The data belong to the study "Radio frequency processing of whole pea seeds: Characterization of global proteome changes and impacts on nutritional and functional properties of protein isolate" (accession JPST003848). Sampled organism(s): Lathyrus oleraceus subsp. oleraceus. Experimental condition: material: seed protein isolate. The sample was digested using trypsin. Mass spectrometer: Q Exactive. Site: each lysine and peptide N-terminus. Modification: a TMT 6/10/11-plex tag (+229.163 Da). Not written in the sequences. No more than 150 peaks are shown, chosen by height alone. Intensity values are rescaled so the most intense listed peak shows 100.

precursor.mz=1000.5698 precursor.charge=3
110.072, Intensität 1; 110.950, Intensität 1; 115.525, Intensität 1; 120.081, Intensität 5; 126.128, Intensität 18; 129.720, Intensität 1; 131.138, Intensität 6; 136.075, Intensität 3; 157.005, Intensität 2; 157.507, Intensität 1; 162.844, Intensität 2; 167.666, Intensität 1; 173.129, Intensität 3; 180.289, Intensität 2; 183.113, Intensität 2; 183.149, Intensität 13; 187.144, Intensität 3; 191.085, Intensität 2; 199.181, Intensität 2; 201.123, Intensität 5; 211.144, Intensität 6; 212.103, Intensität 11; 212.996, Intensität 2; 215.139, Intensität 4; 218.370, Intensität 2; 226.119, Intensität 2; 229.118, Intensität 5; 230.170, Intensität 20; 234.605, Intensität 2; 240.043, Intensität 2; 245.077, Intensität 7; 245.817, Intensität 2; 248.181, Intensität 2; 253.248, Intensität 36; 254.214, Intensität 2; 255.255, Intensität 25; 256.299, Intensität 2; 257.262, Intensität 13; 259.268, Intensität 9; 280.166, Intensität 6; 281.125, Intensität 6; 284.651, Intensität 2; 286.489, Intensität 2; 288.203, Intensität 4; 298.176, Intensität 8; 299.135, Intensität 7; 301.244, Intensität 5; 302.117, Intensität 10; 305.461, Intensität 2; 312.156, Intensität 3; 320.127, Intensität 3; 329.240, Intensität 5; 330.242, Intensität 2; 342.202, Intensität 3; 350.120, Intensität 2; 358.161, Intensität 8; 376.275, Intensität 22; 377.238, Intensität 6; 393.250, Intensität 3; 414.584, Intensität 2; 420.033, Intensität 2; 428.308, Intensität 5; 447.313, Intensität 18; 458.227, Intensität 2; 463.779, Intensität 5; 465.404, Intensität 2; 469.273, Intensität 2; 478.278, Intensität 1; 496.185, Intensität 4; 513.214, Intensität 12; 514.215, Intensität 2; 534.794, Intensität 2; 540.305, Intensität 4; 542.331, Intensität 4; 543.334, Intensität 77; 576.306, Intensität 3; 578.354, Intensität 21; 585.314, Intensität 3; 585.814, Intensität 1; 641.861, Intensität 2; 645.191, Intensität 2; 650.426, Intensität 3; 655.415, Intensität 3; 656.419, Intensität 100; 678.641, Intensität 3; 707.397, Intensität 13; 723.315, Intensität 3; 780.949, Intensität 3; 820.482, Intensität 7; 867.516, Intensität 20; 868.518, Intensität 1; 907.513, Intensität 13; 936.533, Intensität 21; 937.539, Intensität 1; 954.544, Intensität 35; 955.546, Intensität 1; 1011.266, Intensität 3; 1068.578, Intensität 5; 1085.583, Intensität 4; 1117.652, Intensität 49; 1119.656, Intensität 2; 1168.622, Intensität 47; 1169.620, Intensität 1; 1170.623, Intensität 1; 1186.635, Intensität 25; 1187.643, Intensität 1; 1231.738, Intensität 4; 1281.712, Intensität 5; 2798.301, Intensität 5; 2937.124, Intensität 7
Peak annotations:
376.28  y1+ +K
447.31  y2+ +A
578.35  y3+ +M
707.40  y4+ +E
820.48  y5+ +I
907.51  y6+ +S
1117.65  y8+ +PI
329.24  b1+ +V
428.31  b2+ +V
543.33  b3+ +D
656.42  b4+ +I
867.52  b6+ +PN
954.54  b7+ +S
1085.58  b8+ +M
1186.64  b9+ +T
936.53  b7-H2O+
1168.62  b9-H2O+
1281.71  b10-H2O+
301.24  a1+
173.13  int IS-CO
183.11  int IS-H2O
183.15  int IP-CO
187.14  int TI-CO
201.12  int IS
211.14  int IP
212.10  int PN
215.14  int TI
229.12  int DI
245.08  int DE
280.17  int PIS-H2O
281.13  int PNS-H2O
298.18  int PIS
299.14  int PNS
302.12  int SMT-H2O
320.13  int SMT
342.20  int ILD
358.16  int LDE
540.31  int PISIE
230.17  tag ion
126.13  reporter
131.14  reporter
330.24  b1+ iso1
868.52  b6+ iso1
937.54  b7-H2O+ iso1
955.55  b7+ iso1
1169.62  b9-H2O+ iso1
1170.62  b9-H2O+ iso2
1187.64  b9+ iso1
Potential peptides:
* VVDIPNSMTILDELLPISIEMAK (very high, 99%)
Modifications: only the fixed ones | Molecular formula: C129[13C]8H233N27[15N]2O40S2 | Monoisotopic mass: 2998.6740 Da | Matched intensity: 73% | Bonds covered: 15 of 22 | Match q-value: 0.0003 | Organism: Pisum sativum | Residues the ladder does not order: P5-N6, I10-L15, P16-I17